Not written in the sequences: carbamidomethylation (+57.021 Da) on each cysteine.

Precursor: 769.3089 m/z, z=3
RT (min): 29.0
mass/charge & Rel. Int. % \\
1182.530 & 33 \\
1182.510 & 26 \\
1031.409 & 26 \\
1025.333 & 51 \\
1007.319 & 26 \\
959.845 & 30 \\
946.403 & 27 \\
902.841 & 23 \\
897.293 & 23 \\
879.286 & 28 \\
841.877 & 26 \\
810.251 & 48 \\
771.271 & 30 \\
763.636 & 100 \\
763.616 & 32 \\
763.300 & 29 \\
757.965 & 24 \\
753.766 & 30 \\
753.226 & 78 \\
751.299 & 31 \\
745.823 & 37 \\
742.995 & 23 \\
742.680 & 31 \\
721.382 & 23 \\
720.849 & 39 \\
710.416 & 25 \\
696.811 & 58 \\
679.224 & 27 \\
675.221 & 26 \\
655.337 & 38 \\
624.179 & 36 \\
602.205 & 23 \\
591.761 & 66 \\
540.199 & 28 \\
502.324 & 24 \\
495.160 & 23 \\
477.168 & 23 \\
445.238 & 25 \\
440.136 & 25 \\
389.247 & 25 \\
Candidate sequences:
1. HY(ph)NEEGSQVY(ph)NDAHILEK, probability 90%
Modifications: phosphorylation on Y2 and phosphorylation on Y10 | Molecular formula: C93H138N26O39P2 | Bond coverage: 8 of 17 | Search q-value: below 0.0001 | Precursor neutral mass: 2304.905 Da
Fragment matches: [(763.636, "precursor-NH3+++"), (753.226, "b5"), (591.761, "y9++"), (696.811, "y11-NH3++"), (1025.333, "b8"), (810.251, "b6"), (624.179, "b4"), (763.300, "precursor-H2O+++"), (841.877, "y14++"), (1182.510, "y9"), (1007.319, "b8-H2O"), (675.221, "b10-H2O++"), (440.136, "b7-H2O++"), (710.416, "y6"), (502.324, "y4"), (897.293, "b7")]

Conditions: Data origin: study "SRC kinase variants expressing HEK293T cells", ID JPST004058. The sample was obtained from Homo sapiens. The sample: strain: HEK293T; material: cell lysate; extract: TiO2 phosphopeptide enrichment. Digestion: trypsin.